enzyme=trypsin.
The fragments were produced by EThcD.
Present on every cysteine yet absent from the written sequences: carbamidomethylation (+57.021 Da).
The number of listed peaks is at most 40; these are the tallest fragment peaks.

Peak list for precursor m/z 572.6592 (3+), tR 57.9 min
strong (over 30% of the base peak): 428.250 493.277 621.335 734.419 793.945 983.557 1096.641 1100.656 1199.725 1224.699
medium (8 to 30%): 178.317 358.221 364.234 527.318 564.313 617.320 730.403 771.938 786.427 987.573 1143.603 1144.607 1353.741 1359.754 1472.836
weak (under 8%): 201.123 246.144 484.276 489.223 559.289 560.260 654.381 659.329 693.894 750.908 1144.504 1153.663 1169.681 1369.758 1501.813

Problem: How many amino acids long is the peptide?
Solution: 15 residues long.

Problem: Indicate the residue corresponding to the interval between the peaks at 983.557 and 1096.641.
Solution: A gap of 113.084 fits leucine or isoleucine (L/I), residue mass 113.084.

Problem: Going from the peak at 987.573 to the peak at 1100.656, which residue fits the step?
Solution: The spacing comes out at 113.083. That corresponds to leucine or isoleucine (L/I), residue mass 113.084.

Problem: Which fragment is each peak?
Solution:
c14++: 793.945
c4: 493.277
z11: 1224.699
c6: 621.335
c11: 1199.725
z9: 1096.641
c7: 734.419
z8: 983.557
c10: 1100.656
c9: 987.573
c12: 1359.754
c13: 1472.836
z6: 730.403
z12: 1353.741
c3: 364.234
z3: 358.221
z5: 617.320
z14++: 786.427
c5: 564.313
z10: 1153.663
z13+H: 1501.813
z13++: 750.908
y10: 1169.681
z2+H: 246.144
y12: 1369.758

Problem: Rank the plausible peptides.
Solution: KAFEAGLRPIVCINK [confident]
Likely co-fragmented peptide: GVDVLVACPGR/2 at m/z 571.80, with b5 484.276, y4 489.223, y5 560.260, b7 654.381, y6 659.329